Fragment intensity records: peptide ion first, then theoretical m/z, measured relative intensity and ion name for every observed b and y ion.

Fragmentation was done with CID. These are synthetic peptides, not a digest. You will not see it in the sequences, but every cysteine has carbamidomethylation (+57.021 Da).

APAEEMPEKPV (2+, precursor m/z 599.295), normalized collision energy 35
<215.139, 5400> y2
<240.134, 500> b3
<285.168, 400> y5++
<343.234, 1100> y3
<350.689, 300> y6++
<369.177, 1100> b4
<415.210, 300> y7++
<472.277, 400> y4
<479.731, 400> y8++
<492.229, 500> b9++
<498.219, 1899> b5
<515.250, 800> y9++
<540.755, 4399> b10++
<563.776, 5298> y10++
<569.329, 8301> y5
<629.260, 5498> b6
<700.370, 3601> y6
<726.313, 700> b7
<829.412, 2300> y7
<855.355, 2300> b8
<958.455, 1000> y8
<983.450, 10000> b9
<1029.492, 1700> y9

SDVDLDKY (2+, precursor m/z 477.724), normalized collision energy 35
<182.081, 9883> y1
<203.066, 3489> b2
<269.647, 233> y4++
<302.135, 2209> b3
<310.176, 1744> y2
<327.161, 116> y5++
<376.695, 1279> y6++
<387.187, 2441> b7++
<417.162, 1744> b4
<425.203, 3372> y3
<434.208, 233> y7++
<530.246, 2209> b5
<538.287, 3257> y4
<645.273, 3022> b6
<653.314, 10000> y5
<752.383, 7676> y6
<773.368, 9536> b7
<867.409, 233> y7

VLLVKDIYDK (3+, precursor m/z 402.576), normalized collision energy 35
<213.160, 1600> b2
<326.244, 100> b3
<391.208, 200> y6++
<425.203, 200> y3
<440.742, 1000> y7++
<497.284, 10000> y8++
<553.826, 2300> y9++
<781.518, 100> b7

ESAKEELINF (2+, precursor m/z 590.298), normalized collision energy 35
<217.082, 211> b2
<280.129, 9370> y2
<288.119, 421> b3
<393.213, 1895> y3
<394.195, 316> b7++
<416.214, 316> b4
<446.742, 211> y7++
<450.737, 1158> b8++
<482.261, 316> y8++
<506.297, 1578> y4
<507.759, 3789> b9++
<525.777, 211> y9++
<545.257, 632> b5
<635.340, 211> y5
<674.299, 1158> b6
<764.383, 421> y6
<787.383, 2106> b7
<892.477, 526> y7
<900.467, 10000> b8
<963.515, 316> y8
<1014.510, 1053> b9
<1050.547, 211> y9

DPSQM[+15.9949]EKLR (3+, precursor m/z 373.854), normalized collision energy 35
<213.087, 2600> b2
<300.119, 300> b3
<346.692, 1100> y5++
<410.721, 1300> y6++
<428.178, 200> b4
<454.237, 10000> y7++
<502.763, 1200> y8++

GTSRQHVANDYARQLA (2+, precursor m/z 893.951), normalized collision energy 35
<402.210, 200> b4
<530.268, 200> b5
<533.755, 100> b10++
<558.336, 200> y5
<650.805, 400> b12++
<667.327, 200> b6
<693.350, 1000> y12++
<721.399, 9302> y6
<766.395, 300> b7
<792.885, 200> b14++
<814.916, 700> y14++
<836.426, 500> y7
<837.433, 400> b8
<849.427, 1400> b15++
<865.440, 200> y15++
<951.476, 300> b9
<1021.506, 600> y9
<1066.502, 10000> b10
<1120.575, 300> y10
<1229.566, 200> b11
<1257.633, 100> y11
<1385.692, 300> y12

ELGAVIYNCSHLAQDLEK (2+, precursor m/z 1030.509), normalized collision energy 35
<371.193, 833> b4
<389.239, 3750> y3
<470.261, 2917> b5
<504.266, 3750> y4
<583.345, 1666> b6
<622.790, 417> b11++
<632.325, 3333> y5
<657.809, 1250> y11++
<679.332, 417> b12++
<703.362, 7915> y6
<714.851, 833> b13++
<739.341, 2917> y12++
<746.408, 1666> b7
<778.880, 833> b14++
<795.883, 2084> y13++
<816.446, 6250> y7
<836.393, 2500> b15++
<860.451, 833> b8
<880.935, 417> y15++
<892.935, 2084> b16++
<953.505, 3750> y8
<957.457, 1250> b17++
<965.988, 833> y17++
<1040.537, 2917> y9
<1200.568, 4167> y10
<1244.573, 1666> b11
<1314.611, 7500> y11
<1357.657, 3333> b12
<1428.694, 2084> b13
<1477.674, 10000> y12
<1556.753, 1250> b14
<1590.758, 3750> y13
<1671.780, 1250> b15
<1784.864, 417> b16

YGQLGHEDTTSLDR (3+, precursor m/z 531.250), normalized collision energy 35
<175.119, 300> y1
<221.092, 600> b2
<245.635, 300> y4++
<290.146, 300> y2
<296.158, 300> y5++
<328.661, 200> b6++
<346.682, 100> y6++
<349.151, 1300> b3
<393.182, 400> b7++
<403.230, 1100> y3
<404.196, 300> y7++
<450.696, 1000> b8++
<462.235, 700> b4
<468.717, 200> y8++
<490.262, 2900> y4
<501.220, 1500> b9++
<519.256, 10000> b5
<537.247, 200> y9++
<551.744, 600> b10++
<565.757, 4199> y10++
<591.310, 1400> y5
<595.260, 300> b11++
<622.299, 4600> y11++
<651.802, 200> b12++
<656.315, 300> b6
<686.329, 2100> y12++
<692.357, 700> y6
<709.315, 400> b13++
<714.839, 5601> y13++
<785.358, 100> b7
<807.384, 400> y7
<900.385, 200> b8
<936.427, 200> y8
<1001.432, 300> b9

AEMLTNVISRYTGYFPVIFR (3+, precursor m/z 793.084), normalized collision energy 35
<316.200, 500> y5++
<322.187, 300> y2
<332.127, 700> b3
<389.734, 600> y6++
<435.271, 400> y3
<445.212, 400> b4
<471.266, 400> y7++
<499.777, 200> y8++
<534.340, 500> y4
<546.259, 400> b5
<550.300, 600> y9++
<558.298, 1200> b10++
<631.393, 8701> y5
<639.829, 1400> b11++
<660.302, 700> b6
<690.353, 6899> b12++
<709.883, 800> y11++
<718.864, 10000> b13++
<753.399, 3601> y12++
<759.371, 1100> b7
<778.461, 4700> y6
<800.395, 1000> b14++
<809.941, 3601> y13++
<859.475, 3000> y14++
<872.455, 1500> b8
<873.930, 3101> b15++
<916.496, 2700> y15++
<922.456, 500> b16++
<941.524, 2200> y7
<959.487, 1000> b9
<967.020, 3899> y16++
<971.990, 100> b17++
<998.546, 6401> y8
<1023.562, 1801> y17++
<1028.532, 700> b18++
<1089.082, 1300> y18++
<1099.594, 1899> y9
<1102.066, 700> b19++
<1115.588, 900> b10
<1262.657, 300> y10
<1278.651, 300> b11
<1379.699, 100> b12
<1436.720, 100> b13
<1599.784, 200> b14

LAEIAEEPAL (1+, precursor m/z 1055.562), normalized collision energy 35
<427.255, 200> b4
<429.234, 300> y4
<498.292, 200> b5
<558.277, 200> y5
<627.335, 1200> b6
<629.314, 200> y6
<742.398, 300> y7
<756.377, 10000> b7
<853.430, 600> b8
<871.441, 200> y8
<924.467, 2500> b9
<942.478, 100> y9